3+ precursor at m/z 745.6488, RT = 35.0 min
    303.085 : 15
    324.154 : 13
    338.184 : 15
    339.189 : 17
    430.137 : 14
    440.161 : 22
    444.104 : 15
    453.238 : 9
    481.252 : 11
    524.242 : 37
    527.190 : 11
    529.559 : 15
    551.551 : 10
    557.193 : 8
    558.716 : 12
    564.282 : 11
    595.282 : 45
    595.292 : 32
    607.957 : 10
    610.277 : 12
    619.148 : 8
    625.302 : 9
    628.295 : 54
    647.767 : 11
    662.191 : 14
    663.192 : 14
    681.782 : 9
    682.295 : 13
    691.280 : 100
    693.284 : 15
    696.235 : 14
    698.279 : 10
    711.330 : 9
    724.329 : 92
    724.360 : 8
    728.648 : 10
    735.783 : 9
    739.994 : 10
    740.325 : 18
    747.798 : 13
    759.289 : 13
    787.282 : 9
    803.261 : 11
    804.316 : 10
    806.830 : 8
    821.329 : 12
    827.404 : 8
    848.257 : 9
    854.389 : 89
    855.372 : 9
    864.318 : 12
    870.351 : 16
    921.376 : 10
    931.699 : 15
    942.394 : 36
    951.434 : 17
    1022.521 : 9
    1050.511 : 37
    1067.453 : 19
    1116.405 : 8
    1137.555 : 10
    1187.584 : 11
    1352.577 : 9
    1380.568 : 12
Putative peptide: GPVSGTEPEPVY[+79.9663]SMEAADYR (almost certain)
Precursor error: +0.3 ppm
Source protein: Src substrate cortactin (CTTN, Q14247)
Residues: 435-454
Organism: Homo sapiens
Order not fixed by the main ion series: G1-E7, P8-E9, A17-D18, Y19-R20
Assigned peaks:
- PEP internal, 324.154
- y2, 338.184
- VY[+79.9663]S internal, 430.137
- PVY[+79.9663] internal, 440.161
- y4, 524.242
- PVY[+79.9663]S internal, 527.190
- y5, 595.282
- b7-H2O, 610.277
- b7, 628.295
- y11^2, 691.280
- y6, 724.329
- y13^2, 804.316
- b9, 854.389
- y7, 855.372
- y8, 942.394
- b10, 951.434
- a11, 1022.521
- b11, 1050.511
- a13, 1352.577
- b13, 1380.568

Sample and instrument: Species sampled: Homo sapiens. HEK293T cells expressing GFP-fused SRC kinase domain variants were compared with GFP-only control cells. Phosphopeptides were enriched and analysed by phosphoproteomics to study the effects of the variants. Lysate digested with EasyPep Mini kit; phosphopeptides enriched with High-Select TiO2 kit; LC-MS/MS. Experimental condition: strain: HEK293T; material: cell lysate; extract: TiO2 phosphopeptide enrichment. Enzyme: trypsin.